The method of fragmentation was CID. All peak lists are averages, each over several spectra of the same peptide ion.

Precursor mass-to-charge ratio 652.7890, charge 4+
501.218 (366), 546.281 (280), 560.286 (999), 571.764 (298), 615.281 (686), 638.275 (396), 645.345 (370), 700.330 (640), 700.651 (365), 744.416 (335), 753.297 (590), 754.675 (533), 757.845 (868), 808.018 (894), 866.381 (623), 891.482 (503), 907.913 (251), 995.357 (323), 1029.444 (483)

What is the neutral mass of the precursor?
Subtract 1.00728 from the m/z and multiply the result by 4: 2607.127 Da.

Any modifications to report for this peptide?
Yes. Mods: carbamidomethylation on C3 and carbamidomethylation on C20.

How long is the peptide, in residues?
Peptide length = 22 residues.

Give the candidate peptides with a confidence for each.
DAC(+57.02)YFHNSVDGLSLYIDHHC(+57.02)GK
ID confidence: 0.99

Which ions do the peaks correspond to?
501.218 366 y4+
546.281 280 ?
560.286 999 ?
571.764 298 y9++
615.281 686 y10++
638.275 396 y5+
645.345 370 ?
700.330 640 y12++
700.651 365 ?
744.416 335 ?
753.297 590 y6+
754.675 533 y19+++
757.845 868 y13++
808.018 894 y20+++
866.381 623 y7+
891.482 503 ?
907.913 251 y16++
995.357 323 b8+
1029.444 483 y8+

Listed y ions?
y4, y5, y6, y7, y8, y9, y10, y12, y13, y16, y19 and y20.

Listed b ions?
b8.

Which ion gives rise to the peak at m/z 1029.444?
At m/z 1029.444 the ion is y8+, which denotes the last 8 residues (YIDHHCGK), charge 1+.